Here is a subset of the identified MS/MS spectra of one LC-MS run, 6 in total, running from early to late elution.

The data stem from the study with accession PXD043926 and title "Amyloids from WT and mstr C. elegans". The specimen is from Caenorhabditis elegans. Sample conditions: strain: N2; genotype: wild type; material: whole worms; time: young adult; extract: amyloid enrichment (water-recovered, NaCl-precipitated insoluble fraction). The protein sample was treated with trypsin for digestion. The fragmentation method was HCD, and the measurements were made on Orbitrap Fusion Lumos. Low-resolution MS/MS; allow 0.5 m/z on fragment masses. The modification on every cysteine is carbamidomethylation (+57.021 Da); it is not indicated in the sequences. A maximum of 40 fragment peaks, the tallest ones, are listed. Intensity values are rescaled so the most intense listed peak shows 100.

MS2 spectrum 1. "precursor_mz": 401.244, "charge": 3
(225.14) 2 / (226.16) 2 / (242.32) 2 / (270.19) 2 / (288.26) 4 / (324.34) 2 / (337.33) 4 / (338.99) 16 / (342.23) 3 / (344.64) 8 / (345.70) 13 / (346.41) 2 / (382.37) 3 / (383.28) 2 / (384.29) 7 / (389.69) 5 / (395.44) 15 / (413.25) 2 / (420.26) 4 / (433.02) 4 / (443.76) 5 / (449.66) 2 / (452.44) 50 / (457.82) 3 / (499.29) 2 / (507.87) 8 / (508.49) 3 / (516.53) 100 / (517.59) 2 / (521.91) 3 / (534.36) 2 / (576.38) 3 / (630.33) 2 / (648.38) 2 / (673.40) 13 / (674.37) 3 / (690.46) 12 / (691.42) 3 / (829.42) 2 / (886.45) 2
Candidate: GIKNVPYRVR, 90%
Mods: none
Formula: C54H92N18O13
Share of listed intensity explained: 63%
Bonds covered: 3 of 9
Species: Caenorhabditis elegans
Fragment annotation:
516.53: y8(2+)
452.44: y7(2+)
673.40: y5-17
345.70: y5(2+)
690.46: y5
344.64: y8(3+)
674.37: y5-17 iso1
576.38: y4-17
691.42: y5 iso1

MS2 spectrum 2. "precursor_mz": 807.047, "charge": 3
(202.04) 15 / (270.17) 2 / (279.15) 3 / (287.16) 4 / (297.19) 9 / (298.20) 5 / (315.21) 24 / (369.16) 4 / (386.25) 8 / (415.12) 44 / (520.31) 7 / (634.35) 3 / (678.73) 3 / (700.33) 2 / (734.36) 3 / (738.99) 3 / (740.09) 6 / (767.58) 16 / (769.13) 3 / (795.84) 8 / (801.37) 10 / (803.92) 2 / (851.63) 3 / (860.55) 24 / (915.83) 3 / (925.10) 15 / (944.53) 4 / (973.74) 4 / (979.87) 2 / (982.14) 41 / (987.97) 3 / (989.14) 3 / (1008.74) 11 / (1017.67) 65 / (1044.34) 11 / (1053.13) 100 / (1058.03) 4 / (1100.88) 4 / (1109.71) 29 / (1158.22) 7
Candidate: NSLAANEWGNEEREGKNPFEK, 99%
Mods: none
Formula: C103H155N31O37
Share of listed intensity explained: 77%
Bonds covered: 11 of 20
Species: Caenorhabditis elegans
Fragment annotation:
1053.13: y18(2+)
1017.67: y17(2+)
982.14: y16(2+)
1109.71: y19(2+)
860.55: y14(2+)
315.21: b3
767.58: y13(2+)
202.04: b2
925.10: y15(2+)
1008.74: y17-18(2+)
1044.34: y18-18(2+) or y18-17(2+)
297.19: b3-18
386.25: b4
520.31: y4
369.16: b4-17
287.16: a3
769.13: y20(3+)
678.73: y17(3+)
634.35: y5
738.99: y12(2+)
700.33: b7

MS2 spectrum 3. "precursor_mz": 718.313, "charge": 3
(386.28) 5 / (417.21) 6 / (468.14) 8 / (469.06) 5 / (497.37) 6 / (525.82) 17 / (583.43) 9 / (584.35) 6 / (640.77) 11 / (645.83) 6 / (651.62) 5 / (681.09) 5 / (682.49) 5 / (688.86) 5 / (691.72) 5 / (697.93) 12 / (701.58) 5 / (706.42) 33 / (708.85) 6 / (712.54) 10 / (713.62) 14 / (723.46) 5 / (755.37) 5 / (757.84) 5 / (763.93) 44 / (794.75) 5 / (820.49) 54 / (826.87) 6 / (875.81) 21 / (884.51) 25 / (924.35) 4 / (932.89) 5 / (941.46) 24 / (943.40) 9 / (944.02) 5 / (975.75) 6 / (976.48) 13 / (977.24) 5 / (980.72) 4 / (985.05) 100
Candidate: ALSNQIDMDDDRCSDLER, 99%
Mods: only the fixed ones
Formula: C83H137N27O36S2
Share of listed intensity explained: 70%
Bonds covered: 11 of 17
Species: Caenorhabditis elegans
Fragment annotation:
985.05: y16(2+)
820.49: y13(2+)
763.93: y12(2+)
706.42: y11(2+)
884.51: y14(2+)
941.46: y15(2+)
875.81: y14-17(2+) or y14-18(2+)
525.82: y8(2+)
640.77: y10(2+)
712.54: parent-18(3+)
583.43: y9(2+)
468.14: y7(2+)
417.21: y3
386.28: b4

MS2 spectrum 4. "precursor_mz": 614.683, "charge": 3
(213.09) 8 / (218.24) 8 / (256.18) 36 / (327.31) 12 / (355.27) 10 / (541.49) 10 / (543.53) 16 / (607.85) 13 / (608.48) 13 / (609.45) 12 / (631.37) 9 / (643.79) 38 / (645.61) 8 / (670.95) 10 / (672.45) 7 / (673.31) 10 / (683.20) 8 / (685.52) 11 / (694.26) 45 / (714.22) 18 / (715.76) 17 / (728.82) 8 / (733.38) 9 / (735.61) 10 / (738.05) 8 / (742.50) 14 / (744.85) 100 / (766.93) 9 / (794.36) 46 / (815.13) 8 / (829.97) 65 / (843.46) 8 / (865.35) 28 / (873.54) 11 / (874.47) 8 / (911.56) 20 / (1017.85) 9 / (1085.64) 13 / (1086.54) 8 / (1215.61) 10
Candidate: IAAVTTAEGDAQAAKLLAK, 99%
Mods: none
Formula: C80H140N22O27
Share of listed intensity explained: 52%
Bonds covered: 8 of 18
Species: Caenorhabditis elegans
Fragment annotation:
744.85: y15(2+)
794.36: y16(2+)
694.26: y14(2+)
643.79: y13(2+)
256.18: b3
865.35: y18(2+)
543.53: y11(2+)
607.85: y12(2+)
1085.64: y11
355.27: b4
735.61: y15-18(2+)
1086.54: y11 iso1
218.24: y2

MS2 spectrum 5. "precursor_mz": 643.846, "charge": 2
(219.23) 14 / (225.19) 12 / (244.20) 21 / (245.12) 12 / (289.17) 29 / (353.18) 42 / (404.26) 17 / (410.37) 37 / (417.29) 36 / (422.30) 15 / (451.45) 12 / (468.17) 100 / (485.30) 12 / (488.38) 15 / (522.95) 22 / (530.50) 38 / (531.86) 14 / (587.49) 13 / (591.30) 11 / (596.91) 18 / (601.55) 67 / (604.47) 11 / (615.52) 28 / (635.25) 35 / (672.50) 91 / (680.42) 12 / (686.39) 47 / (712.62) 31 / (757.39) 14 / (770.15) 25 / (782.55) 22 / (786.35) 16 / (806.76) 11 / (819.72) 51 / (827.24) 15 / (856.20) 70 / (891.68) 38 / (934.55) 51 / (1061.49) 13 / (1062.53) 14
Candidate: (-17.03)-QLQDFAALKNR, 99%
Mods: cyclisation to pyroglutamate on the N-terminus
Formula: C57H91N17O17
Share of listed intensity explained: 61%
Bonds covered: 8 of 10
Species: Caenorhabditis elegans
Fragment annotation:
468.17: b4 or y8(2+)
672.50: y6
601.55: y5
819.72: y7
934.55: y8
686.39: b6
353.18: b3
530.50: y4
410.37: y7(2+)
417.29: y3
635.25: parent-18(2+)
289.17: y2
615.52: b5
531.86: y9(2+)
757.39: b7
1062.53: y9
225.19: b2

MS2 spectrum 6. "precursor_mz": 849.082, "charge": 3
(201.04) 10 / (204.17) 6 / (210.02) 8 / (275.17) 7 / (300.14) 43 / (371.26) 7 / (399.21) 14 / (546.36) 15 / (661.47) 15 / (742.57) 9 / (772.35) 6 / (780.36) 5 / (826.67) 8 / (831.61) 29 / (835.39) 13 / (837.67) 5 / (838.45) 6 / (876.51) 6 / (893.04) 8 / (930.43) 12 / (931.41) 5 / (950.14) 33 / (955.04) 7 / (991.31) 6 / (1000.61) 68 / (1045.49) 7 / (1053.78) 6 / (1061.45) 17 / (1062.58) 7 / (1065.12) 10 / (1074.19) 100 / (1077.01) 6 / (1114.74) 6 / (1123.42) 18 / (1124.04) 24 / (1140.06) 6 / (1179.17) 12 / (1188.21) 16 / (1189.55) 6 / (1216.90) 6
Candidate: GLEVFTNDADYMKMVGLDTGLAGK, 99%
Mods: none
Formula: C111H177N27O37S2
Share of listed intensity explained: 79%
Bonds covered: 12 of 23
Species: Caenorhabditis elegans
Fragment annotation:
1074.19: y20(2+)
1000.61: y19(2+) or b18(2+)
300.14: b3
950.14: y18(2+)
831.61: y9
1124.04: y21(2+)
1061.45: y11
1188.21: y22(2+)
546.36: y6 or b5
399.21: b4
835.39: y16(2+)
930.43: y10 or b9-17
1179.17: y22-18(2+)
1065.12: y20-18(2+)
742.57: y14(2+)
893.04: y17(2+)
826.67: y16-18(2+)
275.17: y3
1045.49: b10-17
1189.55: y12
1114.74: y21-18(2+)
204.17: y2
876.51: b8